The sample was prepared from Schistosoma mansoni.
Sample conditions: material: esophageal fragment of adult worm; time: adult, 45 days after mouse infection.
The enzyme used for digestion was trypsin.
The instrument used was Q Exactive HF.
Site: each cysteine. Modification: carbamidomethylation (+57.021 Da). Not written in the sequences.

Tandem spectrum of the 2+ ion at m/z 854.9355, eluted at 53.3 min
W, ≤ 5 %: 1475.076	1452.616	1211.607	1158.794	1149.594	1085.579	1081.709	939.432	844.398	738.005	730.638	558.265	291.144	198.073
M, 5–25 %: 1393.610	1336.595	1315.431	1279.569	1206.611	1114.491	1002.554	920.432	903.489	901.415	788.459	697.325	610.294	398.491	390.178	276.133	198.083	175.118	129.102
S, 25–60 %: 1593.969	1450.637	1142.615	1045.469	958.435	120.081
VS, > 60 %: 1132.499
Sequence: FQNIGM[Oxidation]VDSGASLVVR (very strong)
PTMs: oxidation on M6
Molecular formula: C73H121N21O24S
Calculated mass: 1707.8614 Da
Precursor error: -2.9 ppm
Intensity explained: 26%
Bonds covered: 8 of 15
From protein: Putative heat shock protein 70 (Hsp70)-interacting protein (G4VMR7)
Residues: 423-438
Order not shown by the fragments: F1-Q2, S9-V15
Peak labels:
1142.62 → y12-CH4SO
120.08 → immonium F
788.46 → y8
903.49 → y9
1206.61 → y12
390.18 → b3
276.13 → b2
1002.55 → y10
175.12 → y1
1149.59 → y11
Apparently also in the isolation window: GSLGGGFSSGGFSGGSFSR [z=2] - y6 610.29, y7 697.33, y8 844.40, y9 901.42, y10 958.44, y11 1045.47, y12 1132.50, y13 1279.57, y14 1336.60, y15 1393.61, y16 1450.64